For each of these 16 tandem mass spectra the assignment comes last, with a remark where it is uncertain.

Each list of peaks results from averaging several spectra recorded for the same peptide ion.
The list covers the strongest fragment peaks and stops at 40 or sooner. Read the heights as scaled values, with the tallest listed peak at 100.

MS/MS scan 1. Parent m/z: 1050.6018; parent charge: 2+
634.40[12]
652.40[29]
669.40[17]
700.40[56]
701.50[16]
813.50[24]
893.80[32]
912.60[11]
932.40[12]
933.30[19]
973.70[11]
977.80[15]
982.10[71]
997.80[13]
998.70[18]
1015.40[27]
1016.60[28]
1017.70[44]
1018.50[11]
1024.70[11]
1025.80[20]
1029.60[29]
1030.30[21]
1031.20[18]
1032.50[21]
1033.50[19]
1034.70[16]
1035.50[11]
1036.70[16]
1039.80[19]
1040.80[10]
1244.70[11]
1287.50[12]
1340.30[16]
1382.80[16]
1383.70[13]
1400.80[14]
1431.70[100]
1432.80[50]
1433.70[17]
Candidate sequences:
#1 VTNPGSLPPVLLVIPNAWGR - 90%
Peak identities:
652.40 → b(7)-NH3
669.40 → b(7)
700.40 → y(6)
701.50 → y(6) isotope
813.50 → y(7)
893.80 → y(17) 2+
912.60 → y(8)
1382.80 → b(14)-H2O
1383.70 → b(14)-H2O isotope
1400.80 → b(14)
1431.70 → y(13)
1432.80 → y(13) isotope

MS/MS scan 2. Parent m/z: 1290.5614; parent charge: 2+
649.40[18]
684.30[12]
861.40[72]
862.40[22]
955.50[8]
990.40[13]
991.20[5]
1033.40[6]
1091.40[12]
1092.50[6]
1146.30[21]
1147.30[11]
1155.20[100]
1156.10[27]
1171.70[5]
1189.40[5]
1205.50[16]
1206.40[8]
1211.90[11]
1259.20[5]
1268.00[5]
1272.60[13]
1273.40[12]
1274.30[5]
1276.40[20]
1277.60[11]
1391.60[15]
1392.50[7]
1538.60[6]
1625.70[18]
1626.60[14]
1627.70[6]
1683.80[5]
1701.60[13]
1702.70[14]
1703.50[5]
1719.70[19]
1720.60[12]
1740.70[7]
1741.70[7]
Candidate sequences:
#1 TGLPGGDELDSFDANTEPDC[Carbamidomethyl]NISR - 99%
Peak identities:
649.40 → y(5)
861.40 → y(7)
862.40 → y(7) isotope
955.50 → b(10)
990.40 → y(8)
1091.40 → y(9)
1092.50 → y(9) isotope
1155.20 → y(21) 2+
1189.40 → b(12)
1205.50 → y(10)
1206.40 → y(10) isotope
1211.90 → y(22) 2+
1391.60 → y(12)
1392.50 → y(12) isotope
1538.60 → y(13)
1625.70 → y(14)
1626.60 → y(14) isotope
1719.70 → b(17)
1720.60 → b(17) isotope
1740.70 → y(15)
1741.70 → y(15) isotope

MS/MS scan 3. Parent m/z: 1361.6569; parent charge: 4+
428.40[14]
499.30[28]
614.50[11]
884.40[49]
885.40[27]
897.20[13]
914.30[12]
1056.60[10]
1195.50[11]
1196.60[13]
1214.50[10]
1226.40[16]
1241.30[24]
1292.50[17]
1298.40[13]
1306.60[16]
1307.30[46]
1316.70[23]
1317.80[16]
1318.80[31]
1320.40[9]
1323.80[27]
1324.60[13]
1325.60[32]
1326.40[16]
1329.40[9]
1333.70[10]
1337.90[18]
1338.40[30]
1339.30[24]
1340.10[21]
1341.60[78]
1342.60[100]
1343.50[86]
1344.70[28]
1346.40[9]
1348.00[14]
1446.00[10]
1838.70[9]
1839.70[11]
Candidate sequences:
#1 SITNLAAAAADIPQDQLVVMHPTPQVDELDSLPSHPASGNNDLDPDAQNPML - 60%
#2 something else - 40%
Peak identities:
884.40 → b(10)
897.20 → b(18) 2+
1292.50 → b(25) 2+
1325.60 → y(12)-NH3 or y(37)-H2O 3+
1337.90 → b(14)
1341.60 → b(26) 2+
1342.60 → y(12)
1343.50 → y(12) isotope
1838.70 → b(35) 2+

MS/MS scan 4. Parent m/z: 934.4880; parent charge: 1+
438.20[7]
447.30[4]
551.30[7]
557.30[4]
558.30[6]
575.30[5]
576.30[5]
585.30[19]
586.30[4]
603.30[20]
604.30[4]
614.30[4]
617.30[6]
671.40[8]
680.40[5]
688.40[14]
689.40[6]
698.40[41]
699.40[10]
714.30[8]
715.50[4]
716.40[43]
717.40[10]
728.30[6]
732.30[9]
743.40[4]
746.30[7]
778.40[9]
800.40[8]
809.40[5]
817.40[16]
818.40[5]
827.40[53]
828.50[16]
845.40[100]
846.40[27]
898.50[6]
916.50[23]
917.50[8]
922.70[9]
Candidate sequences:
#1 VGLGFELEA - 99%
Peak identities:
585.30 → b(6)-H2O
586.30 → b(6)-H2O isotope
603.30 → b(6)
604.30 → b(6) isotope
688.40 → a(7)
698.40 → b(7)-H2O
699.40 → b(7)-H2O isotope
716.40 → b(7)
717.40 → b(7) isotope
778.40 → y(7)
817.40 → y(8)-H2O or a(8)
827.40 → b(8)-H2O
828.50 → b(8)-H2O isotope
845.40 → b(8)
846.40 → b(8) isotope
916.50 → parent-H2O

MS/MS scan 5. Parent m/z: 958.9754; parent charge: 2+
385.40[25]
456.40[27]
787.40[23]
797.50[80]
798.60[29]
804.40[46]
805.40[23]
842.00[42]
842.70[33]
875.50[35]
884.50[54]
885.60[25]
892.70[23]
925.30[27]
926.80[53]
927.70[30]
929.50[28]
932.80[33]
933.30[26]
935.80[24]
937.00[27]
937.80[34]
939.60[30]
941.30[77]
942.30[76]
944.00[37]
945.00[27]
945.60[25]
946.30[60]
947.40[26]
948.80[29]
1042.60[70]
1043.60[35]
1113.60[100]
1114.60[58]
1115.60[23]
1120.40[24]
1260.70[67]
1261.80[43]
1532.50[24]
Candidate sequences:
#1 SFGNNHFAASSPLMAPLR - 99%
Peak identities:
385.40 → y(3)
456.40 → y(4)
787.40 → b(7)-NH3
797.50 → y(7)
798.60 → y(7) isotope
804.40 → b(7)
805.40 → b(7) isotope
842.00 → y(16) 2+
875.50 → b(8)
884.50 → y(8)
885.60 → y(8) isotope
929.50 → b(9)-NH3
946.30 → b(9)
947.40 → b(9) isotope
1042.60 → y(10)
1043.60 → y(10) isotope
1113.60 → y(11)
1114.60 → y(11) isotope
1120.40 → b(11)
1260.70 → y(12)
1261.80 → y(12) isotope

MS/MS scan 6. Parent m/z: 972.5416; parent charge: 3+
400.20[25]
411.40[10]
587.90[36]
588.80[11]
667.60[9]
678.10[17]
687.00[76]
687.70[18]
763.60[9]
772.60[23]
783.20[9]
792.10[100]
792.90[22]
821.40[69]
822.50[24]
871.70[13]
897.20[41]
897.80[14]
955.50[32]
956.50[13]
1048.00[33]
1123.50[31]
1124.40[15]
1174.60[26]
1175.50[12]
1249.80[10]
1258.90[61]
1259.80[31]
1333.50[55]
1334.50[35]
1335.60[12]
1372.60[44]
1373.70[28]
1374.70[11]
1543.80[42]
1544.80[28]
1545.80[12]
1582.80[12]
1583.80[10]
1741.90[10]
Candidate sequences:
#1 RLLEGSLGEPAPLPLPTPQQPPAGVPQR - 90%
Peak identities:
400.20 → y(3)
411.40 → y(8) 2+
587.90 → y(11) 2+
667.60 → b(13) 2+
687.00 → y(13) 2+
763.60 → b(15)-H2O 2+
772.60 → b(15) 2+
792.10 → y(15) 2+
821.40 → y(8)
822.50 → y(8) isotope
871.70 → b(17) 2+
897.20 → y(17) 2+
955.50 → b(9)
956.50 → b(9) isotope
1048.00 → b(20) 2+
1123.50 → b(11)
1124.40 → b(11) isotope
1174.60 → y(11)
1175.50 → y(11) isotope
1249.80 → b(25)-H2O 2+
1258.90 → b(25) 2+
1372.60 → y(13)
1373.70 → y(13) isotope
1543.80 → b(15)
1544.80 → b(15) isotope
1582.80 → y(15)
1583.80 → y(15) isotope
1741.90 → b(17)

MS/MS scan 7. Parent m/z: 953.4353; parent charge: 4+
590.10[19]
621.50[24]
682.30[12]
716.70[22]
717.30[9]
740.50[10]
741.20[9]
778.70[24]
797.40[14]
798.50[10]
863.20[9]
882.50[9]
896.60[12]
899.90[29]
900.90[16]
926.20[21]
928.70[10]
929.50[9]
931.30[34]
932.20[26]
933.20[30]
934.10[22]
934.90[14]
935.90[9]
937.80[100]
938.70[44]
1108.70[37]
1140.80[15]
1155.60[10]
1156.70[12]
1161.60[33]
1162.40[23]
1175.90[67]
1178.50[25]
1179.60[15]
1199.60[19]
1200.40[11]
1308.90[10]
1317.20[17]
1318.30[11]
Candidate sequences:
#1 TNIC[Carbamidomethyl]GM[Oxidation]IQGTRDDADWVHEDSSQPGQVDHTLVGR - 90%
Peak identities:
621.50 → y(17) 3+
682.30 → y(6)
797.40 → y(7)
896.60 → y(8)
931.30 → y(17) 2+
1108.70 → b(19) 2+
1161.60 → y(31) 3+
1178.50 → y(11)
1179.60 → y(11) isotope
1317.20 → b(23) 2+

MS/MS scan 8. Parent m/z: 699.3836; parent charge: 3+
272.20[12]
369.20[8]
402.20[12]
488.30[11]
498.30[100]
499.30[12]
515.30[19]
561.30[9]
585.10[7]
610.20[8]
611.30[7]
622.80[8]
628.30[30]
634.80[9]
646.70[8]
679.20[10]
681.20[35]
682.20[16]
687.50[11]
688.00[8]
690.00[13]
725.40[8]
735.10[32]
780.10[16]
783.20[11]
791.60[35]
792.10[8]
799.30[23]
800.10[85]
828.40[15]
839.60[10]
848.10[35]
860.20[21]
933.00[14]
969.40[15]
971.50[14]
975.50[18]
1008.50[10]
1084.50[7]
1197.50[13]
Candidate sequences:
#1 SAGWIIPIGLLFCNLPEPR - 99%
Peak identities:
272.20 → y(2)
402.20 → b(4)
488.30 → y(8) 2+
498.30 → y(4)
499.30 → y(4) isotope
515.30 → b(5)
561.30 → b(11) 2+
628.30 → b(6)
634.80 → b(12) 2+
735.10 → y(13) 2+
791.60 → y(14) 2+
800.10 → b(15) 2+
828.40 → y(7)
848.10 → y(15) 2+
969.40 → y(17) 2+
975.50 → y(8)
1008.50 → b(10)

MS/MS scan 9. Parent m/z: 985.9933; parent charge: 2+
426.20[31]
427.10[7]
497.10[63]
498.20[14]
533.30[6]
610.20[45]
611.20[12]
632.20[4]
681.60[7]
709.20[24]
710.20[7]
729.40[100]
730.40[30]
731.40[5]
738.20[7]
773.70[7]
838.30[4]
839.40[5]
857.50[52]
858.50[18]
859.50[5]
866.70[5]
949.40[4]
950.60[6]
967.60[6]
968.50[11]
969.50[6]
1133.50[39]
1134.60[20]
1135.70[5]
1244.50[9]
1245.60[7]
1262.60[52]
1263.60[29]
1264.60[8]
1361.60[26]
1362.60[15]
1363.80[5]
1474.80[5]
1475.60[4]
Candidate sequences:
#1 Q[Gln->pyro-Glu]QWALVEFEKPVTC[Carbamidomethyl]PR - 99%
Peak identities:
426.20 → b(3)
427.10 → b(3) isotope
497.10 → b(4)
498.20 → b(4) isotope
533.30 → y(4)
610.20 → b(5)
611.20 → b(5) isotope
632.20 → y(5)
709.20 → b(6)
710.20 → b(6) isotope
729.40 → y(6)
730.40 → y(6) isotope
838.30 → b(7)
839.40 → y(7)-H2O
857.50 → y(7)
858.50 → y(7) isotope
968.50 → y(8)-H2O or b(8)-NH3
1133.50 → y(9)
1134.60 → y(9) isotope
1244.50 → y(10)-H2O
1262.60 → y(10)
1263.60 → y(10) isotope
1361.60 → y(11)
1362.60 → y(11) isotope
1474.80 → y(12)

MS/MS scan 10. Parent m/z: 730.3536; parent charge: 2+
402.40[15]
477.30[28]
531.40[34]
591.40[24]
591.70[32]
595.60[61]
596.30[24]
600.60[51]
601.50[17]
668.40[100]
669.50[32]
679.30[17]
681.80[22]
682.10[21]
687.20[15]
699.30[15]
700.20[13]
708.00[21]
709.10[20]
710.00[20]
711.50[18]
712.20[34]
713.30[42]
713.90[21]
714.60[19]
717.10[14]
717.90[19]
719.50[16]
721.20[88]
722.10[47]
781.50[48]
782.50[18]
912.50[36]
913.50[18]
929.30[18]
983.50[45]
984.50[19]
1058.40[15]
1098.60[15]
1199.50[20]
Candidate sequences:
#1 PYTDAMIHEVQR - 99%
Peak identities:
402.40 → y(3)
477.30 → b(4)
531.40 → y(4)
600.60 → y(10) 2+
668.40 → y(5)
669.50 → y(5) isotope
679.30 → b(6)
681.80 → y(11) 2+
721.20 → parent-H2O 2+
781.50 → y(6)
782.50 → y(6) isotope
912.50 → y(7)
913.50 → y(7) isotope
929.30 → b(8)
983.50 → y(8)
984.50 → y(8) isotope
1058.40 → b(9)
1098.60 → y(9)
1199.50 → y(10)

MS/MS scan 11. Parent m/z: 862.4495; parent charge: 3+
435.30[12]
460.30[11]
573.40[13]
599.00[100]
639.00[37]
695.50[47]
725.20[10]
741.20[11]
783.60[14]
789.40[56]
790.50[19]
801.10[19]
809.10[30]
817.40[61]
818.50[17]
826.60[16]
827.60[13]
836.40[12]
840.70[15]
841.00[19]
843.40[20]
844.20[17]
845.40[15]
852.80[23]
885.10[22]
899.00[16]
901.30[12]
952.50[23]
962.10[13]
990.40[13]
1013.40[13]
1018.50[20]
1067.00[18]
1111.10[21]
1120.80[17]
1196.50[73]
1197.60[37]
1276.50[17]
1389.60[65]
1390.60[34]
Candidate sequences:
#1 Q[Gln->pyro-Glu]NHPLPFPPPPALPFYPASVYPR - 90%
Peak identities:
435.30 → y(3)
460.30 → b(4)
573.40 → b(5)
599.00 → y(10) 2+
639.00 → b(12) 2+
695.50 → b(13) 2+
789.40 → y(7)
790.50 → y(7) isotope
817.40 → b(7) or b(15) 2+
836.40 → y(15) 2+
885.10 → y(16) 2+
899.00 → b(16) 2+
952.50 → y(8)
1067.00 → b(20)-H2O 2+
1196.50 → y(10)
1197.60 → y(10) isotope
1276.50 → b(12)
1389.60 → b(13)
1390.60 → b(13) isotope

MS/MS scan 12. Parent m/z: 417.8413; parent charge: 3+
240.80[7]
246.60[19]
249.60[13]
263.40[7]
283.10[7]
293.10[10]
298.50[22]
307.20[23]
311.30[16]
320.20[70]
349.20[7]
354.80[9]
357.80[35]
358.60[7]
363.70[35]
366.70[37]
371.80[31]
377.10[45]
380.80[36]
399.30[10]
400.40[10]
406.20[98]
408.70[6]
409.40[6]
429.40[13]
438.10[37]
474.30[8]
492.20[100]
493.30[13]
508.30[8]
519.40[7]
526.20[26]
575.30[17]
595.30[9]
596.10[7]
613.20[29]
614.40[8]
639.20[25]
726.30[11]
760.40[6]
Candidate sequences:
#1 RECHSM[Oxidation]DTEK - 90%
Peak identities:
246.60 → y(4) 2+
307.20 → b(5) 2+
311.30 → y(5)-H2O 2+
320.20 → y(5) 2+
354.80 → y(6)-H2O 2+
363.70 → y(6) 2+
371.80 → b(6)-H2O 2+
377.10 → y(3)
380.80 → b(6) 2+
438.10 → b(7) 2+
492.20 → y(4)
493.30 → y(4) isotope
526.20 → b(4)
613.20 → b(5)
639.20 → y(5)
726.30 → y(6)
760.40 → b(6)

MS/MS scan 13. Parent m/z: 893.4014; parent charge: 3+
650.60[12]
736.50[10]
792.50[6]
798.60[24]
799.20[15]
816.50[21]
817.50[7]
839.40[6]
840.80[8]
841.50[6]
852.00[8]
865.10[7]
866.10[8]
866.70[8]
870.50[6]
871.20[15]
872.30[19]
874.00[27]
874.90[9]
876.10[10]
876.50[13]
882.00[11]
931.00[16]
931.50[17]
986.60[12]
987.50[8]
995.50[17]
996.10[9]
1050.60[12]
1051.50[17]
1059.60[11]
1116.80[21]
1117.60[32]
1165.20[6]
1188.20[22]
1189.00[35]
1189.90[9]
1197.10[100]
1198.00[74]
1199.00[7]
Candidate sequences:
#1 SLMNLIDCFM[Oxidation]DDFADENKQKER - 30%
#2 SLM[Oxidation]NLIDCFMDDFADENKQKER - 30%
#3 something else - 40%
Positional isomers that this scan does not fully resolve.
Peak identities under the best match:
650.60 → b(11) 2+
792.50 → b(20) 3+
931.50 → y(7)
996.10 → b(17) 2+
1117.60 → y(9)
1165.20 → y(19)-H2O 2+
1188.20 → b(20) 2+

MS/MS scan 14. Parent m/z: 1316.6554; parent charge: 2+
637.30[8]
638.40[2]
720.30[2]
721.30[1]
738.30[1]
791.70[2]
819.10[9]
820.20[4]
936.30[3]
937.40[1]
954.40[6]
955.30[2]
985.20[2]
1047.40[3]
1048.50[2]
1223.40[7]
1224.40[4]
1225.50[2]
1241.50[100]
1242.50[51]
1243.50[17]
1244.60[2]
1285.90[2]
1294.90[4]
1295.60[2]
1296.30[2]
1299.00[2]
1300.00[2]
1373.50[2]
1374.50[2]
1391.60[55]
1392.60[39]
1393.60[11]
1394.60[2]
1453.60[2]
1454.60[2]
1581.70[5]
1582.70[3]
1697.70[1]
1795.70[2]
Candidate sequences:
#1 Q[Gln->pyro-Glu]AQVNLTVVDKPDPPAGTPC[Carbamidomethyl]ASDIR - 90%
Peak identities:
637.30 → b(6)
638.40 → b(6) isotope
720.30 → b(7)-H2O
738.30 → b(7)
936.30 → b(9)
937.40 → b(9) isotope
1047.40 → y(10)
1048.50 → y(10) isotope
1223.40 → y(12)-H2O
1241.50 → y(12)
1242.50 → y(12) isotope
1391.60 → b(13)
1392.60 → b(13) isotope
1453.60 → y(14)
1454.60 → y(14) isotope
1581.70 → y(15)
1582.70 → y(15) isotope

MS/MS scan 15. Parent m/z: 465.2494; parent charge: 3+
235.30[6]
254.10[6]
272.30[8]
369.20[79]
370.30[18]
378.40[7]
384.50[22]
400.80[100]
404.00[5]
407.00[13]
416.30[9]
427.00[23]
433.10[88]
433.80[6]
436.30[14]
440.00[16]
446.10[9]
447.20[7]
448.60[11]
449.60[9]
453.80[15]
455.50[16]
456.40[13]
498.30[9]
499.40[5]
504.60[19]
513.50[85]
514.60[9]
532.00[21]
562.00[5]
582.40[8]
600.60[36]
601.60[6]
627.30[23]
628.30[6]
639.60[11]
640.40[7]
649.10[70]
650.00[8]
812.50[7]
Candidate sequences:
#1 PPHHLGKEEPRP - 99%
Peak identities:
235.30 → b(4) 2+
254.10 → y(2)-H2O
272.30 → y(2)
369.20 → y(3)
370.30 → y(3) isotope
378.40 → y(6) 2+
384.50 → b(7) 2+
400.80 → y(10) 3+
407.00 → y(7) 2+
433.10 → y(11) 3+
448.60 → b(8) 2+
498.30 → y(4)
513.50 → b(9) 2+
532.00 → y(9) 2+
562.00 → b(10) 2+
582.40 → b(5)
600.60 → y(10) 2+
627.30 → y(5)
628.30 → y(5) isotope
649.10 → y(11) 2+
812.50 → y(7)

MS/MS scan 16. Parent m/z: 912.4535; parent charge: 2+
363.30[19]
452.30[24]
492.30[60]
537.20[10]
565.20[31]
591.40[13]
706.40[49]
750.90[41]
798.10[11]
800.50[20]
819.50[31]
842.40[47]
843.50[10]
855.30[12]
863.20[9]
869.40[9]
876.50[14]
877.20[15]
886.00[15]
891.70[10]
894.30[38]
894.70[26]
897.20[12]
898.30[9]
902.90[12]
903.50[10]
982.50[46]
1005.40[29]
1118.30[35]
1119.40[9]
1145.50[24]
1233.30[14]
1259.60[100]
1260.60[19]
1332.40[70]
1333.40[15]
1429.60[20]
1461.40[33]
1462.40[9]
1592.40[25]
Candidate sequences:
#1 Q[Gln->pyro-Glu]LVAGINYYLDVEMGR - 99%
Peak identities:
363.30 → y(3)
452.30 → b(5)
492.30 → y(4)
537.20 → a(6)
565.20 → b(6)
591.40 → y(5)
706.40 → y(6)
750.90 → y(13) 2+
800.50 → y(14) 2+
819.50 → y(7)
842.40 → b(8)
843.50 → b(8) isotope
903.50 → parent-H2O 2+
982.50 → y(8)
1005.40 → b(9)
1118.30 → b(10)
1119.40 → b(10) isotope
1145.50 → y(9)
1259.60 → y(10)
1260.60 → y(10) isotope
1332.40 → b(12)
1333.40 → b(12) isotope
1429.60 → y(12)
1461.40 → b(13)
1462.40 → b(13) isotope

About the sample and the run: organism=Rattus norvegicus. Fragmented using CID. Expect fragment mass errors of up to 0.5 m/z.